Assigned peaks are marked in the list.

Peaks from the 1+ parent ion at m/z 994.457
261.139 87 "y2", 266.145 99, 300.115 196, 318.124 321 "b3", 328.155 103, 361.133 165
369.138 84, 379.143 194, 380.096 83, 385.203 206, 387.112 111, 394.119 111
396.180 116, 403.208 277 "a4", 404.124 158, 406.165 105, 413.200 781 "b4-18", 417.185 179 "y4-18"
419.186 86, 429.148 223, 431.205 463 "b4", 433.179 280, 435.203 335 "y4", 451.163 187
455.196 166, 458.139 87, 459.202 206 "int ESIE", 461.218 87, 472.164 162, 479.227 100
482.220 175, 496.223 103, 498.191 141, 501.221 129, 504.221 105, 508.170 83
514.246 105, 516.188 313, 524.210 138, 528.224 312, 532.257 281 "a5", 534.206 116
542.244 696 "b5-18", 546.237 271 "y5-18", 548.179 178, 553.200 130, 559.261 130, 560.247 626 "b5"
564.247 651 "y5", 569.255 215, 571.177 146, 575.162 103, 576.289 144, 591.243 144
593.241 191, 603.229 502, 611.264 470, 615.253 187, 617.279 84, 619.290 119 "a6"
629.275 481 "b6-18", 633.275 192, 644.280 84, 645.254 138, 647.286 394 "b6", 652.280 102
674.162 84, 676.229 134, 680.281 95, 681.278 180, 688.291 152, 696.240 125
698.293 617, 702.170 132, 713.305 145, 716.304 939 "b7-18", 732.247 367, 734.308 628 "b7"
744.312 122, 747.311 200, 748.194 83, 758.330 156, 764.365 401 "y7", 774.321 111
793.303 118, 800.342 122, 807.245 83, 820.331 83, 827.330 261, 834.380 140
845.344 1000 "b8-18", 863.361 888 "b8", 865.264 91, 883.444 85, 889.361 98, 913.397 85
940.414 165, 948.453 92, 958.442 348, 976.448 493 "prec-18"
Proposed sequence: TESIESSEL, probability 0.99
PTMs: none; Calculated mass: 993.4502 Da; Matched intensity: 46%; Species: Homo sapiens; Neutral mass: 993.450 Da; Order not shown by the fragments: T1-E2

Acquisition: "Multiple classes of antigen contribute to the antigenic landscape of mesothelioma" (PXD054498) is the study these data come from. Species sampled: Homo sapiens. Sample conditions: material: pleural effusion cells; clinical group: epithelioid malignant pleural mesothelioma; extract: HLA class I peptides (W6/32 immunoprecipitation). The workflow contained no protease digestion step. Instrument: Bruker Daltonics timsTOF series.